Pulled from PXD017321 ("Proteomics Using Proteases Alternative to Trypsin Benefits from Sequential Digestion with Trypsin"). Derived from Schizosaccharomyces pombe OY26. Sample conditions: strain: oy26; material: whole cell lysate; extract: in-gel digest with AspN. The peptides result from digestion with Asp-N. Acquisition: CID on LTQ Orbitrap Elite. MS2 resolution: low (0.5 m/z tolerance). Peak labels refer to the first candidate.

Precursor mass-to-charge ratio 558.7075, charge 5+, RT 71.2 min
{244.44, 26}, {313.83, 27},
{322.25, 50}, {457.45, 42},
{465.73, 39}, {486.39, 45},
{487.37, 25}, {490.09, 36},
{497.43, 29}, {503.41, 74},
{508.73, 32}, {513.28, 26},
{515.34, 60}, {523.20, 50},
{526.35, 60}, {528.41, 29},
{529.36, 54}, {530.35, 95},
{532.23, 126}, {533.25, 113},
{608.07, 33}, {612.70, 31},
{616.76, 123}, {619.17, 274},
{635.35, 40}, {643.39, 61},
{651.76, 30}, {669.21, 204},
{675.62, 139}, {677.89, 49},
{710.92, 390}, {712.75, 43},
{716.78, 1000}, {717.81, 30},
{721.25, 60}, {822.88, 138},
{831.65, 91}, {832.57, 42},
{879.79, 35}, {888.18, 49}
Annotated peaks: y10++ (619.17); y11++ (675.62); y15++ (831.65); y16++ (888.18); y19+++ (716.78); b5+ (515.34); b6+ (643.39); y15-NH3++ or y15-H2O++ (822.88)
Plausible peptides:
* DAKSLQPFKLPGGTIEENRSRHPLV - good, 90%
Monoisotopic mass: 2788.4984 Da; Precursor mass error: +1.0 ppm; Matched intensity: 46%; Bonds covered: 6 of 24; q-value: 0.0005; From protein: Multifunctional protein ura1 (ura1, Q09794); Organism: Schizosaccharomyces pombe; Order not fixed by the main ion series: D1-L5, P7-K9, P11-T14, E16-V25